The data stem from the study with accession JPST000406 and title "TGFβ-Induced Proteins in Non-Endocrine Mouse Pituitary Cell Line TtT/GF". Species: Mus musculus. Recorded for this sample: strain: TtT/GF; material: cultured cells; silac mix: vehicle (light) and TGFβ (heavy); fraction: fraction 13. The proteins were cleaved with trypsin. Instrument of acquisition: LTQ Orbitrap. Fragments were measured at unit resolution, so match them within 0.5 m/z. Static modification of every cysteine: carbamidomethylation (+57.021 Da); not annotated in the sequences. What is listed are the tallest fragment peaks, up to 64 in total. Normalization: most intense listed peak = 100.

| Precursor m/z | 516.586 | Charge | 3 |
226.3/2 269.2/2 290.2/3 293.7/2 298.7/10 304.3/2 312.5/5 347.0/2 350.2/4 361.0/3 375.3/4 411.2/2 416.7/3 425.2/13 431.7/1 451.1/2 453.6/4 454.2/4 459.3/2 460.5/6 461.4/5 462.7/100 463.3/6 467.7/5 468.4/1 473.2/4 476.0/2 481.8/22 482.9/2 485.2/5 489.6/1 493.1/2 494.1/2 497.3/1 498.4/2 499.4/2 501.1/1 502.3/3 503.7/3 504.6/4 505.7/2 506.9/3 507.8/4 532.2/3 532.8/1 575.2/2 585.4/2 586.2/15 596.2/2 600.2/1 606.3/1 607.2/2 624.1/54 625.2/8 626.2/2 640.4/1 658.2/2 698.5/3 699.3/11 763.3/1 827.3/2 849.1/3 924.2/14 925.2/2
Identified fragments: y(4) 485.2 | y(5) +T 586.2 | y(6) +I 699.3 | y(6)^2 350.2 | y(7) +Q 827.3 | y(8) +P 924.2 | y(8)^2 462.7 | b(2) +MH 269.2 | b(5) +NQI 624.1 | b(5)^2 312.5 | b(6)^2 +P 361.0 | b(7)^2 +Q 425.2 | b(8)^2 +I 481.8 | b(9)^2 +T 532.2 | b(5) iso1 625.2 | y(8) iso1 925.2
Sequences that fit:
  MHNQIPQITCDGK(+6) (prob. 0.99)
Mods: a heavy SILAC label on K13 | Theoretical neutral mass: 1546.7328 Da | Matched intensity: 67% | Neutral mass: 1546.736 Da